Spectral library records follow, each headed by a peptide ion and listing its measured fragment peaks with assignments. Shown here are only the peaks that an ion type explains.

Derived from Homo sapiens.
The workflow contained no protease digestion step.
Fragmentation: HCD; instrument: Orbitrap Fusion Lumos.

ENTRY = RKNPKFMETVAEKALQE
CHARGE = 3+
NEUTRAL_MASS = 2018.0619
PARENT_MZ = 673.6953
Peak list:
120.081|37.99 [immonium F];148.060|26.98 [y1]
258.108|39.67 [y2-H2O];259.092|36.74 [y2-NH3]
276.119|30.56 [y2];312.700|49.18 [b5++]
386.235|49.43 [b6++];399.246|29.05 [b3]
451.753|41.51 [b7++];516.276|85.68 [b8++]
566.800|70.17 [b9++];588.334|38.09 [y5]
607.327|31.14 [b10-H2O++];616.334|55.93 [b10++]
624.395|37.19 [b5];651.851|32.36 [b11++]
667.694|29.81 [parent-H2O+++];668.024|74.63 [parent-NH3+++]
716.374|54.95 [b12++];788.415|100.00 [y7]
815.938|50.00 [b14++];816.442|58.80 [b14++ isotope]
872.475|56.91 [b15++];887.482|41.28 [y8]
988.528|42.76 [y9]
Match probability: 99%

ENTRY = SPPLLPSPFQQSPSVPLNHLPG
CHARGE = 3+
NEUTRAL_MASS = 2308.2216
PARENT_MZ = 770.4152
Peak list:
120.080|12.30 [immonium F];157.097|24.16 [a2]
173.092|48.63 [y2];185.092|27.97 [b2]
282.144|14.86 [b3];374.210|15.60 [y7++]
395.228|41.96 [b4];462.245|20.02 [internal-PLNH]
480.317|15.86 [a5];508.312|100.00 [b5]
515.786|15.22 [y10++];557.272|22.58 [internal-PSPFQ]
575.329|72.88 [internal-PLNHL];605.365|11.65 [b6]
674.389|11.18 [b7-H2O];685.330|17.72 [internal-PSPFQQ]
692.398|19.16 [b7];747.413|57.92 [y7]
936.516|18.22 [b9];1030.567|52.75 [y10]
1064.580|18.39 [b10];1117.593|16.18 [y11]
1279.664|22.68 [b12]
Match probability: 99%

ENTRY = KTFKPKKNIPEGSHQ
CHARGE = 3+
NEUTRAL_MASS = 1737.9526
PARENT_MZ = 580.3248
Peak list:
147.076|16.86 [y1];327.645|17.22 [y6++]
428.188|12.40 [y4];505.314|11.02 [b4]
543.344|60.46 [b9++];574.319|16.73 [parent-H2O+++]
574.650|36.54 [parent-NH3+++];617.830|23.77 [y11++]
654.283|100.00 [y6];681.875|9.66 [y12++]
728.419|8.27 [b13++];755.414|17.89 [y13++]
796.942|12.37 [b14++];797.444|14.35 [b14++ isotope]
805.939|28.66 [y14++];806.440|37.95 [y14++ isotope]
881.411|8.96 [y8];1085.683|11.52 [b9]
Match probability: 99%